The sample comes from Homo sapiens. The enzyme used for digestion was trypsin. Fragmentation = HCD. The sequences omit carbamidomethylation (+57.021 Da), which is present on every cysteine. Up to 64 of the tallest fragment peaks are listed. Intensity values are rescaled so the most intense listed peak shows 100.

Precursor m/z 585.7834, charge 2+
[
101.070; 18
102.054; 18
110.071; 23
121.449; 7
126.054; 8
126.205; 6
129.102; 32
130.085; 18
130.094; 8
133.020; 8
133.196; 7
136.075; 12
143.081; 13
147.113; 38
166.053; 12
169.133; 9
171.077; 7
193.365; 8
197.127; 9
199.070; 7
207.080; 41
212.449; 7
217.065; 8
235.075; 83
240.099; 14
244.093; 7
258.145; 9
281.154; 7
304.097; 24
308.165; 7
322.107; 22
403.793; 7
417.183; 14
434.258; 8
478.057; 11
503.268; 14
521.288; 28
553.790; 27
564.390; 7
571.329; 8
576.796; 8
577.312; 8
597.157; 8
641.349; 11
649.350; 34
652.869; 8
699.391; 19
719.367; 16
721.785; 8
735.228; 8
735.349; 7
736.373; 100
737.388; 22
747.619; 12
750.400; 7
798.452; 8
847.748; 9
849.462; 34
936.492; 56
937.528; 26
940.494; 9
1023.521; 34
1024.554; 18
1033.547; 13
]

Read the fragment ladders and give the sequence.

The uncharged mass of the precursor at m/z 585.7834 (2+) is 1169.552 Da.

From the C-terminus, the y series, with water plus one proton (19.018) as its origin:
y1 147.113: +128.095 = K
y3 434.258: +287.145 = a gap that may be M + R, or T + W (this step gives no order)
y4 521.288: +87.030 = S
y5 649.350: +128.062 = Q
y6 736.373: +87.023 = S
y7 849.462: +113.089 = L/I
y8 936.492: +87.030 = S
y9 1023.521: +87.029 = S
From: last y ion; to: whole peptide (MH+); difference: 147.04 = M(+15.99)

Reading the b ions from the N-terminus, with a proton (1.007) as the start:
b2 235.075: +234.068 = a gap that may be M(+15.99) + S (this step gives no order)
b3 322.107: +87.032 = S

The steps fix M(+15.99)SSLSQS(287.145 Da)K, where a mass stands for residues that they leave open. L is written for L/I.

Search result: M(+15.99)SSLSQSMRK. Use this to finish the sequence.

MR weighs 287.142, for the gap of 287.145.
Its calculated mass is 1169.553 Da, and the precursor gives 1169.552.

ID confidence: almost certain
Fragment annotation:
imm. Q: 101.07
y1-18: 129.10
y1-17: 130.09
y1: 147.11
b2-64: 171.08
a2: 207.08
b2-18: 217.07
b2: 235.08
b3-18: 304.10
b3: 322.11
b4-18: 417.18
y3: 434.26
y4: 521.29
y5: 649.35
y6: 736.37
y7: 849.46
y8: 936.49
y9: 1023.52